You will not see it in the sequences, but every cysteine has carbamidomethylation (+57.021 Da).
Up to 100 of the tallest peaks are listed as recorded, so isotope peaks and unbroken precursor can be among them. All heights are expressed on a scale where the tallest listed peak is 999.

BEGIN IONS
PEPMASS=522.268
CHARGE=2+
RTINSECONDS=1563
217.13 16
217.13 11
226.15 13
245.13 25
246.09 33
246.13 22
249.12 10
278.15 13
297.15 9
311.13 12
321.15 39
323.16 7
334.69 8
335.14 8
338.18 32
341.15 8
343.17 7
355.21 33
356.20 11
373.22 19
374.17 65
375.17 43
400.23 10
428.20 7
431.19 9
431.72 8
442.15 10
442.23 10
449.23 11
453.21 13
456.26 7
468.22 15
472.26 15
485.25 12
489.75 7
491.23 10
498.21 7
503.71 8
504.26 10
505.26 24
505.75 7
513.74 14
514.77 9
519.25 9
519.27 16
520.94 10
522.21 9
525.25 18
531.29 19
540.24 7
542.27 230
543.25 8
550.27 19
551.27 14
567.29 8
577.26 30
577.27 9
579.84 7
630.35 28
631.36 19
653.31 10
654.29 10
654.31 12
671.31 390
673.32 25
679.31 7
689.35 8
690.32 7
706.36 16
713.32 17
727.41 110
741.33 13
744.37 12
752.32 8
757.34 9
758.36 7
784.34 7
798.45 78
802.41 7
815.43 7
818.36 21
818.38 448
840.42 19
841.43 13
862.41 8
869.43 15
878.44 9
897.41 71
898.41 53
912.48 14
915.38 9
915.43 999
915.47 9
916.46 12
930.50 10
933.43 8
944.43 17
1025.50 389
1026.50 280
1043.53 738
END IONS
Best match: KPFEGFYR
Conf.: 99%
Other possibilities: n/a
Modified residues: none | Monoisotopic mass: 1042.5236 Da | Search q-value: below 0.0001 | Measured neutral mass: 1042.521 Da
Explained peaks: y(7) at 915.43 | prec at 1043.53 | y(6) at 818.38 | y(5) at 671.31 | y(4) at 542.27 | int. PFE at 374.17 | y(2)-NH3 at 321.15 | b(3)-H2O at 355.21 | y(2) at 338.18 | int. PF at 245.13 | b(3) at 373.22 | y(4)-NH3 at 525.25 | y(3)-NH3 at 468.22 | b(2) at 226.15 | y(3) at 485.25 | int. PF-CO at 217.13 | b(3)-NH3 at 356.20 | y(5)-NH3 at 654.29 | int. PFEG at 431.19
Likely interfering peptide: MNAPVNELR, charge 2, m/z 522.27; its peaks: b(2) at 246.09 | y(4) at 531.29 | y(5) at 630.35 | y(6) at 727.41 | y(7) at 798.45 | y(8) at 912.48

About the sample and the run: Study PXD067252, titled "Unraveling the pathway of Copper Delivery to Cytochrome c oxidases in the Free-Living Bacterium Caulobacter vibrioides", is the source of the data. Species of origin: Caulobacter vibrioides NA1000. Sample details: strain: NA1000; material: whole cells. Proteolysis: trypsin. Instrument | timsTOF Pro.